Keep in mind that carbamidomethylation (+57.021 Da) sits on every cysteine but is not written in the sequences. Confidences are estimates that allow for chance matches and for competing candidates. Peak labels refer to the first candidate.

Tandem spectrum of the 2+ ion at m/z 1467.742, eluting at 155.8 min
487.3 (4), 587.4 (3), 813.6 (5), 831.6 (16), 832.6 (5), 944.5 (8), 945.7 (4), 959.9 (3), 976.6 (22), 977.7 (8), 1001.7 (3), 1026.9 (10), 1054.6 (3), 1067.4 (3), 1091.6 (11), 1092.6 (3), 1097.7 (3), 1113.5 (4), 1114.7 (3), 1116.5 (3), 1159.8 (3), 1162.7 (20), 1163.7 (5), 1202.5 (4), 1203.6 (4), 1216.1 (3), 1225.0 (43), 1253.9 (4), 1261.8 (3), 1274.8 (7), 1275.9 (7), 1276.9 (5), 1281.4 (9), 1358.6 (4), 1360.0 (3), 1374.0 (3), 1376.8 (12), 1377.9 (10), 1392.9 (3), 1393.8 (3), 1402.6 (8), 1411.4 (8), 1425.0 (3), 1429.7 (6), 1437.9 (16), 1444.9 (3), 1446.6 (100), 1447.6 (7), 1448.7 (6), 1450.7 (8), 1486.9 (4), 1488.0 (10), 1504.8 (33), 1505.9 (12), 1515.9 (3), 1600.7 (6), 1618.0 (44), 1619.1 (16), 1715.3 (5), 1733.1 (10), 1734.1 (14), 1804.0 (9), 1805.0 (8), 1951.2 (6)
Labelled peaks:
587.4  y5
976.6  y8 +NFQ
1091.6  y9 +D
1162.7  y10 +A
1275.9  y11 +I
1376.8  y12 +T
1504.8  y14 +GA
1618.0  y15 +I
1733.1  y16 +D
1804.0  y17 +A
1026.9  y19++ +TF
1225.0  y23++
1281.4  y24++ +L
487.3  b4
1486.9  y14-H2O
977.7  y8 iso1
1092.6  y9 iso1
1163.7  y10 iso1
1276.9  y11 iso1
1377.9  y12 iso1
1505.9  y14 iso1
1619.1  y15 iso1
1805.0  y17 iso1
Candidates, best first:
1. (carb)-AQMLPLADTFADIGATIADNFQTNKPK (moderate)
Observed mass: 2933.469 Da

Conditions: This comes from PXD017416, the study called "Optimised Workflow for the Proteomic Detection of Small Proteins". The analysed material came from Bacillus subtilis subsp. subtilis str. 168. The sample: strain: 168 trp+; material: cells; extract: Lys-C digest; method: LTQ Orbitrap Elite, CID. Precursors were fragmented using CID. Expect fragment mass errors of up to 0.5 m/z.